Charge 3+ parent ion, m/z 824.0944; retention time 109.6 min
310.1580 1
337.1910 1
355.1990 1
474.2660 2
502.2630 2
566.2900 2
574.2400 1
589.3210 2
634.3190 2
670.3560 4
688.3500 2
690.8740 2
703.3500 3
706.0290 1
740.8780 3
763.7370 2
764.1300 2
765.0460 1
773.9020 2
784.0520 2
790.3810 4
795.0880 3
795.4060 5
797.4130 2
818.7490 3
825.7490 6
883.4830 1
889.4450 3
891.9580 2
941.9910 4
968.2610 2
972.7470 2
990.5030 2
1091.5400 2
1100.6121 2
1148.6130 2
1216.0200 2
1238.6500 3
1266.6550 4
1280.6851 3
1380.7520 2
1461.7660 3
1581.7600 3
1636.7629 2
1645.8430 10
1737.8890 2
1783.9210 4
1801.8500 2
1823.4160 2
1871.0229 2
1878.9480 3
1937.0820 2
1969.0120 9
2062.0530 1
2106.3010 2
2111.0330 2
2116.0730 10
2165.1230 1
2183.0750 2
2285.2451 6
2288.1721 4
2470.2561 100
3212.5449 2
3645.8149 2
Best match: SPGLFSVHPSTGVITTVSHYLDR, 99%
Calculated monoisotopic mass: 2469.2652 Da | Precursor mass error: -1.6 ppm | Matched intensity: 61% | Protein's organism: Homo sapiens | Stretches of unproven order: S1-L4, S6-V7, P9-S10, T11-V13, Y20-R23
Identified fragments: [(337.1910, "b4-H2O"), (355.1990, "b4"), (474.2660, "a5"), (502.2630, "b5"), (566.2900, "y4"), (670.3560, "b7-H2O"), (703.3500, "y5"), (790.3810, "y6"), (889.4450, "y7"), (891.9580, "y16++"), (990.5030, "y8"), (1091.5400, "y9"), (1238.6500, "a13"), (1266.6550, "b13"), (1461.7660, "y13"), (1645.8430, "y15"), (1969.0120, "y18"), (2116.0730, "y19"), (2470.2561, "precursor")]

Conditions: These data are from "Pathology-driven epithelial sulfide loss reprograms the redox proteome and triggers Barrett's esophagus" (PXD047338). Sample species: Homo sapiens. Sample conditions: material: esophageal biopsy. Protease used: trypsin. Spectrometer: timsTOF Pro 2.